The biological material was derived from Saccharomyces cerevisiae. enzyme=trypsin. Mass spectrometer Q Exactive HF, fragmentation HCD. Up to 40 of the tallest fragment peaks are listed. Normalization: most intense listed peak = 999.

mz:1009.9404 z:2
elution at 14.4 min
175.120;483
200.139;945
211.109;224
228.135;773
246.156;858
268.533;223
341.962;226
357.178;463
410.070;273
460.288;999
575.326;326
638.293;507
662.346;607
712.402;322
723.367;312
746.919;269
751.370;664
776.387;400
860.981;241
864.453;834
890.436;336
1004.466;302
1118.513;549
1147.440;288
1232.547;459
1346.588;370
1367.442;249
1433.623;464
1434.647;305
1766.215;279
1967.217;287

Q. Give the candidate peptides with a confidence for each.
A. NLENDSNNNNNNSDTIAR
Confidence in the match: 99%
Other candidates: none

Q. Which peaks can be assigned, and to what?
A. 175.120 (y1); 200.139 (a2); 211.109 (b2-NH3); 228.135 (b2); 246.156 (y2); 357.178 (b3); 460.288 (y4); 662.346 (y6); 776.387 (y7); 890.436 (y8); 1004.466 (y9); 1118.513 (y10); 1232.547 (y11); 1346.588 (y12); 1433.623 (y13)

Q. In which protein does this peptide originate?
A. F-box protein DAS1 (DAS1, P47005), residues 641 to 658.

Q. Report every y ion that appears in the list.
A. y1, y2, y4, y6, y7, y8, y9, y10, y11, y12 and y13.

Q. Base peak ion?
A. That peak, m/z 460.288, is y4: the last 4 residues (TIAR), charge 1+.